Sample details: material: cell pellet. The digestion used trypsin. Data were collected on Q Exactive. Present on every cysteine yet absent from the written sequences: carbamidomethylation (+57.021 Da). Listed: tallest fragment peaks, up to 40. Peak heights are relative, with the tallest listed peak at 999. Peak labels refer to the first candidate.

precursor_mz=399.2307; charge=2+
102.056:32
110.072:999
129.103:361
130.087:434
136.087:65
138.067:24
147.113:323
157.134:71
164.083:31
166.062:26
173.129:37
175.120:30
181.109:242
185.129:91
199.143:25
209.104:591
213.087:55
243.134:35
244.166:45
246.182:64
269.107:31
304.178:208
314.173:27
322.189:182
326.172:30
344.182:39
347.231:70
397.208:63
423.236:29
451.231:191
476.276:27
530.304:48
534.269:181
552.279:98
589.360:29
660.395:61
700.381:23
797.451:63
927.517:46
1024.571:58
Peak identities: y1 (147.113); y2 (246.182); y3 (347.231); y4 (476.276); y5 (589.360); y6 (660.395); b2 (209.104); b3 (322.189); b4 (451.231); b5 (552.279); y1-H2O (129.103); y1-NH3 (130.087); b3-H2O (304.178); b5-H2O (534.269); a2 (181.109); a4 (423.236); prec (797.451); int(AI-CO) (157.134); int(AI) (185.129); int(IE) (243.134); int(AIE) (314.173); int(IET-H2O) (326.172); int(IET) (344.182); imm. E (102.056); imm. H (110.072)
Top candidate: HAIETVK
Match confidence: 0.99
Elemental formula: C35H60N10O11
Theoretical neutral mass: 796.4443 Da
Precursor error: +3.2 ppm
Explained intensity: 88%
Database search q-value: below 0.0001
Measured neutral mass: 796.447 Da
Order not fixed by the main ion series: none